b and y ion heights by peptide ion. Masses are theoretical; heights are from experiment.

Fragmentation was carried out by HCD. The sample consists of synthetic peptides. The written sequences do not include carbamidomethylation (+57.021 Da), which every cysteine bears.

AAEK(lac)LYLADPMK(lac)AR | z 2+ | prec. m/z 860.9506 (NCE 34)
143.081	3	b2+
175.119	10	y1+
246.156	4	y2+
272.124	4	b3+
446.272	2	y3+
472.240	13	b4+
524.271	1	b9++
577.313	1	y4+
585.324	6	b5+
674.365	100	y5+
748.388	3	b6+
789.392	13	y6+
860.429	15	y7+
861.472	7	b7+
973.514	24	y8+
1136.577	43	y9+
1249.661	20	y10+
1449.777	2	y11+

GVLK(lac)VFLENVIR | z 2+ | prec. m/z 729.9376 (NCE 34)
157.097	8	b2+
175.119	12	y1+
270.181	11	b3+
288.203	5	y2+
387.271	3	y3+
470.297	12	b4+
501.314	16	y4+
569.366	3	b5+
595.351	1	y9++
630.357	17	y5+
743.441	24	y6+
890.509	100	y7+
989.578	95	y8+
1189.694	28	y9+
1302.778	8	y10+

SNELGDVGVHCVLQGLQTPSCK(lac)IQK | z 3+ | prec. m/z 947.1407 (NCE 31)
147.113	18	y1+
202.082	88	b2+
275.171	9	y2+
331.125	100	b3+
388.255	13	y3+
444.209	23	b4+
466.747	2	y7++
588.372	11	y4+
616.257	6	b6+
715.326	1	b7+
871.416	12	b9+
903.944	1	b17++
1002.994	4	b19++
1008.474	13	b10+
1033.535	1	y8+
1112.583	4	y19++
1170.096	3	y20++
1267.574	1	b12+
1319.670	5	y23++
1331.699	8	y11+
1459.757	2	y12+
1565.738	9	b15+
1678.822	1	b16+

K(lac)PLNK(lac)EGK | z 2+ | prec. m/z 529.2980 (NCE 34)
147.113	9	y1+
204.134	35	y2+
267.150	1	y4++
298.176	9	b2+
324.172	1	y5++
333.177	3	y3+
363.213	1	b5++
411.260	9	b3+
429.240	26	y7++
525.303	7	b4+
533.293	5	y4+
647.336	17	y5+
725.419	2	b5+
760.420	21	y6+
854.462	2	b6+
857.473	100	y7+
911.483	1	b7+

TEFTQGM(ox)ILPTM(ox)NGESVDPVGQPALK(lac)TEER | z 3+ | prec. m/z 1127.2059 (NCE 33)
175.119	20	y1+
231.098	12	b2+
304.162	11	y2+
433.204	6	y3+
508.275	12	y8++
534.252	18	y4+
698.875	9	y12++
734.368	21	y5+
847.452	13	y6+
1015.542	100	y8+
1143.600	6	y9+
1172.060	7	y21++
1200.622	54	y10+
1235.598	12	b11+
1396.743	68	y12+
1511.770	17	y13+

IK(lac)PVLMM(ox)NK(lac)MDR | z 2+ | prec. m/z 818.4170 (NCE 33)
175.119	23	y1+
290.146	4	y2+
314.207	55	b2+
411.260	3	b3+
421.186	8	y3+
507.214	3	y7++
510.329	4	b4+
563.756	4	y8++
613.291	2	y9++
621.302	6	y4+
623.413	1	b5+
661.817	24	y10++
735.345	14	y5+
761.875	6	y11++
882.381	17	y6+
1013.421	27	y7+
1126.505	38	y8+
1225.574	10	y9+
1322.627	100	y10+

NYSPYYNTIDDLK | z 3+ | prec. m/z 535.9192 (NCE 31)
147.113	68	y1+
260.197	70	y2+
278.114	51	b2+
302.171	100	y5++
352.695	3	y6++
365.146	12	b3+
375.224	13	y3+
462.198	10	b4+
490.251	36	y4+
491.248	27	y8++
572.780	2	y9++
603.335	40	y5+
621.306	1	y10++
625.262	3	b5+
664.822	3	y11++
704.383	15	y6+
788.325	2	b6+
818.425	11	y7+
902.368	1	b7+
981.489	7	y8+
1144.552	1	y9+
1241.605	2	y10+

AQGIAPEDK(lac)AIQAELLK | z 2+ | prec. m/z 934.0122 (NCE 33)
147.113	11	y1+
200.103	55	b2+
257.124	83	b3+
260.197	12	y2+
370.208	18	b4+
373.281	8	y3+
441.246	7	b5+
502.324	7	y4+
543.332	1	y9++
573.361	14	y5+
701.419	24	y6+
713.893	34	y12++
749.412	8	y13++
814.503	18	y7+
885.540	21	y8+
982.484	1	b9+
1053.521	1	b10+
1085.656	16	y9+
1166.605	2	b11+
1200.683	16	y10+
1329.726	9	y11+
1365.701	1	b13+
1426.779	100	y12+
1497.816	35	y13+
1667.921	5	y15+

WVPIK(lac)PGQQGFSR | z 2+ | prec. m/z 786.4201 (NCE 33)
175.119	5	y1+
262.151	1	y2+
286.155	4	b2+
383.208	1	b3+
438.720	4	y8++
466.241	1	y4+
538.778	14	y9++
594.299	3	y5+
643.846	14	y11++
696.408	1	b5+
779.379	5	y7+
876.432	100	y8+
1076.548	20	y9+
1189.632	5	y10+
1286.685	40	y11+